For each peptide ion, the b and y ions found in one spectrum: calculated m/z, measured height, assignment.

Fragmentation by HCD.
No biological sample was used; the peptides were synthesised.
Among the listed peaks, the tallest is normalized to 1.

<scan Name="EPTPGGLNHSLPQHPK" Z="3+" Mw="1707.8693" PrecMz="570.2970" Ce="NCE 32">
<productMz>147.113 244.166 303.672 381.224 472.259 529.281 606.336 614.333 642.844 691.370 719.420 741.894 806.452 943.511 1057.554</productMz>
<int>0.08 0.56 0.05 0.10 0.04 0.08 0.56 0.10 0.40 1.00 0.12 0.16 0.20 0.05 0.05</int>
<annotation>"y1" "y2" "y5 2+" "y3" "y8 2+" "y9 2+" "y5" "y11 2+" "y12 2+" "y13 2+" "y6" "y14 2+" "y7" "y8" "y9"</annotation>
</scan>

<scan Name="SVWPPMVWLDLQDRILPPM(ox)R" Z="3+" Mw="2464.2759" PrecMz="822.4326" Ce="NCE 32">
<productMz>175.119 187.108 373.187 449.768 470.240 516.260 627.853 685.366 741.909 742.428 834.948 884.482 898.529 950.003 998.529 1047.055 1140.095</productMz>
<int>0.11 0.16 0.11 0.05 0.11 0.08 0.24 0.08 0.13 0.11 0.34 0.18 0.05 0.16 0.89 1.00 0.11</int>
<annotation>"y1" "b2" "b3" "y7 2+" "b4" "y4" "y10 2+" "y11 2+" "y12 2+" "y6" "y13 2+" "y14 2+" "y7" "y15 2+" "y16 2+" "y17 2+" "y18 2+"</annotation>
</scan>

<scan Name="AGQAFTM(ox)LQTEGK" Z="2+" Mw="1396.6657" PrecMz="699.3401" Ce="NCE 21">
<productMz>204.134 257.124 328.162 333.177 434.225 475.230 562.283 576.278 635.311 663.822 675.367 723.313 822.403 836.397 923.450 964.456 1065.503 1070.519 1141.556 1194.546</productMz>
<int>0.46 0.85 0.77 0.23 0.62 0.54 0.31 0.15 0.38 0.15 0.31 0.15 0.31 0.15 1.00 0.23 0.08 0.85 0.54 0.15</int>
<annotation>"y2" "b3" "b4" "y3" "y4" "b5" "y5" "b6" "y11 2+" "y12 2+" "y6" "b7" "y7" "b8" "y8" "b9" "b10" "y9" "y10" "b11"</annotation>
</scan>

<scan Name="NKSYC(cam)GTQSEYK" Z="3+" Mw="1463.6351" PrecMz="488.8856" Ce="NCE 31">
<productMz>147.113 243.145 310.176 327.139 330.177 406.174 486.708 493.241 526.251 653.271 654.309 675.803 710.293 755.357 811.340 812.378 972.409</productMz>
<int>0.58 0.18 1.00 0.10 0.11 0.04 0.06 0.37 0.94 0.14 0.62 0.17 0.20 0.24 0.06 0.61 0.07</int>
<annotation>"y1" "b2" "y2" "b5 2+" "b3" "b7 2+" "y8 2+" "b4" "y4" "b5" "y5" "y11 2+" "b6" "y6" "b7" "y7" "y8"</annotation>
</scan>